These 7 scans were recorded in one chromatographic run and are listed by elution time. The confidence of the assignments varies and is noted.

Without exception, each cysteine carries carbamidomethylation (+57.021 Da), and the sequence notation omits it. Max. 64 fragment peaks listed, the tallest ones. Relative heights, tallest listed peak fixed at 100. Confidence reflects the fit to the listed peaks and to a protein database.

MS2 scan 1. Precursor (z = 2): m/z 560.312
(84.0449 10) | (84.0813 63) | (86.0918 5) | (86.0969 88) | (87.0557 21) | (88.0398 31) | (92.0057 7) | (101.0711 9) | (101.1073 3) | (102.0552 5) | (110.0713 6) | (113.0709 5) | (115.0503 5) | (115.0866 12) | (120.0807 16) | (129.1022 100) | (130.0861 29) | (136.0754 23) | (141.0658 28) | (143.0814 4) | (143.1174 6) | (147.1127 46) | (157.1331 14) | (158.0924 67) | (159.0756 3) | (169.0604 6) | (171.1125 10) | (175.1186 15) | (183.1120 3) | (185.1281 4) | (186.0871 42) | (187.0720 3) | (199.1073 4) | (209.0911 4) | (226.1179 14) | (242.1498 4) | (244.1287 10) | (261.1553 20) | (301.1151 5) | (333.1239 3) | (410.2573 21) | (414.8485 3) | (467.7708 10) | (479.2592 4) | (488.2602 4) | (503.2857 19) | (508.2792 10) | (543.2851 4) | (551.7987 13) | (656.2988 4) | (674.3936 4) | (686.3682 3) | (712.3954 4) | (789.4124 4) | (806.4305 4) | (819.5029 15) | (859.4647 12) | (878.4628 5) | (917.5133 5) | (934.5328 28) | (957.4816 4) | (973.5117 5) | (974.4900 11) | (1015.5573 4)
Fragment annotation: y1 (147.11) | y2 (261.16) | y4 (479.26) | y7 (819.50) | y7^2+ (410.26) | y8 (934.53) | y8^2+ (467.77) | y9^2+ (503.29) | b2 (186.09) | b3 (301.12) | b7 (712.40) | b8 (859.46) | b9 (973.51) | y1-18 (129.10) | y1-17 (130.09) | y2-17 (244.13) | y8-17 (917.51) | b2-17 (169.06) | a1 (87.06) | a2 (158.09) | precursor-17^2+ (551.80) | internal GL-28 (143.12) | internal AD-28 (159.08) | internal GL (171.11) | internal AD (187.07) | imm. K-17 (84.08) | imm. L/I (86.10) | imm. D (88.04) | imm. K (101.11) | imm. F (120.08)
First choice: NADGLK(+42.05)AFNK (prob. 85%) / another sequence or form (prob. 15%)
Modifications: trimethylation on K6; Monoisotopic mass: 1118.6084 Da

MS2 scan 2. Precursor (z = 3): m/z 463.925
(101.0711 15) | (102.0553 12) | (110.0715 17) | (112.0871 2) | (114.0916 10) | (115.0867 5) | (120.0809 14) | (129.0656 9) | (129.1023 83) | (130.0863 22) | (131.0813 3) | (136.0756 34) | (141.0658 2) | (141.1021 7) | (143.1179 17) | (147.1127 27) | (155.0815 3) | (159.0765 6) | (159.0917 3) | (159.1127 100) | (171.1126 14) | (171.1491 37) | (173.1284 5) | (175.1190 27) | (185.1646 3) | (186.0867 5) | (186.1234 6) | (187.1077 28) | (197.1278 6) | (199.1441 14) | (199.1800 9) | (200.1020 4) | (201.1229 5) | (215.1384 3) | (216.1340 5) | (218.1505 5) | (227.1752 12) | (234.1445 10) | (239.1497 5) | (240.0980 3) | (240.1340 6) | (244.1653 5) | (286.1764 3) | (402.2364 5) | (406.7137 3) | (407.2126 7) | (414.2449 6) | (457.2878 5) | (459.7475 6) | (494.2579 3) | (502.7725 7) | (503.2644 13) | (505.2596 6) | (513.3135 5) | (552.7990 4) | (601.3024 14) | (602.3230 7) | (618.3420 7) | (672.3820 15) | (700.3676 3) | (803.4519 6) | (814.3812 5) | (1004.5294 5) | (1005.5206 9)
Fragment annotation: y1 (147.11) | y2 (234.14) | y5 (505.26) | y6 (618.34) | y8^2+ (402.24) | y9^2+ (459.75) | y10 (1005.52) | y10^2+ (503.26) | y11^2+ (552.80) | b2 (187.11) | b3 (286.18) | y1-18 (129.10) | y1-17 (130.09) | y2-18 (216.13) | y10-18^2+ (494.26) | a2 (159.11) | imm. E (102.06)
First choice: SVVVSN(+0.98)GKLEAASK (prob. 99%)
Modifications: deamidation on N6; Monoisotopic mass: 1388.7511 Da

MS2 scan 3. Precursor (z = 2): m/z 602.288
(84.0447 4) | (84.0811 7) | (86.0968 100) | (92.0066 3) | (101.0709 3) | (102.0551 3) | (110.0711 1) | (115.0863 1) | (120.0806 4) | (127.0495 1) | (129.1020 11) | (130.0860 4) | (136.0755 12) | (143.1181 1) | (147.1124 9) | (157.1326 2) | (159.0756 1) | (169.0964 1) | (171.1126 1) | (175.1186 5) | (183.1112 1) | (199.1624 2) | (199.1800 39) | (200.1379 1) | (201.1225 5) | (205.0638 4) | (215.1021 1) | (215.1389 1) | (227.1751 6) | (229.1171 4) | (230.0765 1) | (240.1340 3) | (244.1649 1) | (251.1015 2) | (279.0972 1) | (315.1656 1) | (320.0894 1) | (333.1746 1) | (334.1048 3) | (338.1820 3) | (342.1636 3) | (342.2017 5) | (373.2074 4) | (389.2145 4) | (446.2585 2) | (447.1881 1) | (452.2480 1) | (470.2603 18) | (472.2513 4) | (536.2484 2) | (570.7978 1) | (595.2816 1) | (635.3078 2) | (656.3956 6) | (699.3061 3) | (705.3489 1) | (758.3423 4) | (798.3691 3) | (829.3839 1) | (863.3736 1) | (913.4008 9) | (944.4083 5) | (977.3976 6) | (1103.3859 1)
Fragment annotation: y1 (175.12) | y2 (338.18) | y4 (595.28) | y5 (758.34) | y6 (829.38) | y7 (944.41) | b2-18 (127.05) | b3-18 (240.13) | imm. E-18 (84.04) | imm. L/I (86.10) | imm. Q (101.07) | imm. E (102.06) | imm. Y (136.08)
First choice: GSIDAYQEYR selected as M+2 (prob. 75%) / another sequence or form (prob. 25%)

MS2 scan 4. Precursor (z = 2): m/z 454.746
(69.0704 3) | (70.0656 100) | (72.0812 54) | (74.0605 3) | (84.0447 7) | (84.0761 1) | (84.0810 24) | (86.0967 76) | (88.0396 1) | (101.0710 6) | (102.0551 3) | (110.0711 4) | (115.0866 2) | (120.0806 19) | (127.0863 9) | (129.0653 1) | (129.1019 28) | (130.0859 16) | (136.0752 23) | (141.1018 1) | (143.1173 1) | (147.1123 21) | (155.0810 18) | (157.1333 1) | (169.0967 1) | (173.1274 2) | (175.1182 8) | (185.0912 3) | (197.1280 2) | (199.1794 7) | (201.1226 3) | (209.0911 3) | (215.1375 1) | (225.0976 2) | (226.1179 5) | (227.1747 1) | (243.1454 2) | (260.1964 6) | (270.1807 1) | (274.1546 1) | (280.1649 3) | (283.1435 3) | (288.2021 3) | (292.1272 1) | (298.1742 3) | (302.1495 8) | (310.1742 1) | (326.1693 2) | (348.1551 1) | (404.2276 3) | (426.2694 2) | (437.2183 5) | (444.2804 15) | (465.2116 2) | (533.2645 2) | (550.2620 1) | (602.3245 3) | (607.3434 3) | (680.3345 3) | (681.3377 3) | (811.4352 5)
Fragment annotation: y1 (147.11) | y2 (260.20) | y4 (444.28) | y5 (607.34) | y7 (811.44) | b2 (155.08) | b3 (302.15) | b4 (465.21) | y1-18 (129.10) | y1-17 (130.09) | y4-18 (426.27) | a2 (127.09) | a3 (274.15) | a4 (437.22) | internal SL-28 (173.13) | internal PS (185.09) | internal SL (201.12) | internal PSL-18 (280.16) | internal PSL (298.17) | internal YPS (348.16) | imm. P (70.07) | imm. K-17 (84.08) | imm. L/I (86.10) | imm. F (120.08) | imm. Y (136.08)
First choice: PGFYPSLK (prob. 99%)
Modifications: none; Monoisotopic mass: 907.4804 Da

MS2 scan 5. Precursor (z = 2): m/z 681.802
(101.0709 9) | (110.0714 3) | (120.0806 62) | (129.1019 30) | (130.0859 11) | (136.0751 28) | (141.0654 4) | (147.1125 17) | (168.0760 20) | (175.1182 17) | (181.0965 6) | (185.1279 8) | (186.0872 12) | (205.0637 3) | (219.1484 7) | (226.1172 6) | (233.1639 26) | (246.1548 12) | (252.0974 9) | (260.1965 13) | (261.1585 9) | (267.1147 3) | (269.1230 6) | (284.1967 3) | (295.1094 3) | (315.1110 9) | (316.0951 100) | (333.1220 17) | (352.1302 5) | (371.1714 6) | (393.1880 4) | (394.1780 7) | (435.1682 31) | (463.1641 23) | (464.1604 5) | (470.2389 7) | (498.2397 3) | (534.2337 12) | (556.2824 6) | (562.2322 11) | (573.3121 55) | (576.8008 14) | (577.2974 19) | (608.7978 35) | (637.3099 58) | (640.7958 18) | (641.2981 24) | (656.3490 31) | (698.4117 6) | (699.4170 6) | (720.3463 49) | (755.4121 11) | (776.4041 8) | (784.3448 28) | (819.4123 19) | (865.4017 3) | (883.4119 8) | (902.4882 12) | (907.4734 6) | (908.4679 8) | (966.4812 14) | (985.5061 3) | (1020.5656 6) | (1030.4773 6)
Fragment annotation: y1 (175.12) | y2 (246.15) | y6 (784.34) | y7 (883.41) | y8 (1030.48) | b2 (186.09) | b3 (333.12) | b2-18 (168.08) | b3-64 (269.12) | b3-18 (315.11) | b3-17 (316.10) | b4-17 (463.16) | b5-17 (562.23) | a1 (101.07) | internal GM(+15.99)F (352.13) | internal M(+15.99)FV (394.18) | imm. F (120.08)
First choice: QGM(+15.99)FVM(+31.99)PFMAR (prob. 55%) / QGM(+15.99)FVMPFM(+31.99)AR (prob. 35%)
Too few site-determining ions to place the modification firmly.

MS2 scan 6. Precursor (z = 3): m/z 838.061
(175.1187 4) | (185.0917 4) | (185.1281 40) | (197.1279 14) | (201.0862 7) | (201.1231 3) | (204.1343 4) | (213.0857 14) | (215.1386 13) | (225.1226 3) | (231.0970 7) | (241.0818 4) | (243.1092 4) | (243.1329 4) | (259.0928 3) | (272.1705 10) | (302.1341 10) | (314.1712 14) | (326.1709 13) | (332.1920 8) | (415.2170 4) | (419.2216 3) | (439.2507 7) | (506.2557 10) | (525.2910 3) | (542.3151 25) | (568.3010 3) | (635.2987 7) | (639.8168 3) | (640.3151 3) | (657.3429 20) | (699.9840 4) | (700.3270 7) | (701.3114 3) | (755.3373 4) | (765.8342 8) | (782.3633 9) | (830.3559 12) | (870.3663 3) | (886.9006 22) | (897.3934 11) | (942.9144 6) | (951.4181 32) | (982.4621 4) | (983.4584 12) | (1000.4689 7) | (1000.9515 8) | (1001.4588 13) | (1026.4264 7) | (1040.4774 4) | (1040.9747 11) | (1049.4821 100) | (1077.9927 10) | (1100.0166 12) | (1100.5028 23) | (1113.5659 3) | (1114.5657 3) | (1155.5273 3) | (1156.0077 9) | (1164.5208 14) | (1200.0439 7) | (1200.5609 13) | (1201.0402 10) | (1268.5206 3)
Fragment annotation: y1 (175.12) | y2 (272.17) | y4 (542.32) | y5 (657.34) | y8 (1000.47) | y11^2+ (701.31) | y12^2+ (765.83) | y13^2+ (830.36) | y14^2+ (886.90) | y15^2+ (951.42) | y16^2+ (1000.95) | y17^2+ (1049.48) | y18^2+ (1100.02) | y19^2+ (1164.52) | y20^2+ (1200.04) | b2 (185.13) | b3 (314.17) | b4 (415.22) | y4-17 (525.29) | y5-17 (640.32) | y6-17 (755.34) | y8-18 (982.46) | y8-17 (983.46) | y15-17^2+ (942.91) | y17-18^2+ (1040.48) | y17-17^2+ (1040.97) | y19-18^2+ (1155.53) | y19-17^2+ (1156.01) | internal PV (197.13) | internal AE (201.09) | internal ET-18 (213.09) | internal EL-28 (215.14) | internal EL-18 (225.12) | internal ET (231.10) | internal EE-18 (241.08) | internal EL (243.13) | internal EE (259.09) | internal AET (302.13) | internal PVE (326.17) | internal PVEL (439.25) | y16^2+ 13C (1001.46)
First choice: LAETPVELEEE(+14.02)EEEVDDNRPR (prob. 30%) / LAETPVELEEEE(+14.02)EEVDDNRPR (prob. 25%) / LAETPVELEEEEE(+14.02)EVDDNRPR (prob. 25%) / another sequence or form (prob. 20%)
Too few site-determining ions to place the modification firmly.

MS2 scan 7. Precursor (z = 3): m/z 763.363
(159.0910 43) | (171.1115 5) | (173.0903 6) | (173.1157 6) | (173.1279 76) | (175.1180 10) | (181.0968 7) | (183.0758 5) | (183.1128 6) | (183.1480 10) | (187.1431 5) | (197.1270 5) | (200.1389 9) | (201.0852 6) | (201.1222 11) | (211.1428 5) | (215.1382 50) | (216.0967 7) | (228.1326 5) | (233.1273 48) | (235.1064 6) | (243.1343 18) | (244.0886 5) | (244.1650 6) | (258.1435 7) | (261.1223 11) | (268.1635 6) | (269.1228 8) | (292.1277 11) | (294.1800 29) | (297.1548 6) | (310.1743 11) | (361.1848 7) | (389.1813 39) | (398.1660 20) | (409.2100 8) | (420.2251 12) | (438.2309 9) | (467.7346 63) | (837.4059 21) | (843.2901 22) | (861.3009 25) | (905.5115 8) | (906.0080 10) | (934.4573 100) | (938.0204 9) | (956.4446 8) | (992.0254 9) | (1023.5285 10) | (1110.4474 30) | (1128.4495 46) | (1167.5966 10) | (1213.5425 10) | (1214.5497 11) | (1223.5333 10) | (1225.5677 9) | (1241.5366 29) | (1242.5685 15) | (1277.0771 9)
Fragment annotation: y2 (310.17) | y3 (438.23) | y7 (837.41) | y8 (934.46) | y8^2+ (467.73) | b2 (201.09) | b8 (861.30) | b11 (1128.45) | b12 (1241.54) | y3-18 (420.23) | b2-18 (183.08) | b8-18 (843.29) | b11-18 (1110.45) | b12-18 (1223.53) | a2 (173.09) | a12 (1213.54) | internal PLG (268.16) | internal PGN (269.12) | internal PGNE (398.17) | a12 13C (1214.55)
First choice: EAGDFGFDPLGLLPGNEVQYK with a sodium ion in place of a proton (+21.982 Da) (unlocalised) (prob. 40%) / another sequence or form (prob. 60%)

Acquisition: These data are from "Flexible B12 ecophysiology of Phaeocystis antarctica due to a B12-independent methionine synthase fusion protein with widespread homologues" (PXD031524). The origin of the sample is Phaeocystis antarctica. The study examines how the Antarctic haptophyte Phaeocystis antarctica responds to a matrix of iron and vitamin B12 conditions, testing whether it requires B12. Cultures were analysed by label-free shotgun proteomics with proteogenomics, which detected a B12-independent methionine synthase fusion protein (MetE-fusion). Protein digestion was performed with trypsin. Note that the instrument was Q Exactive.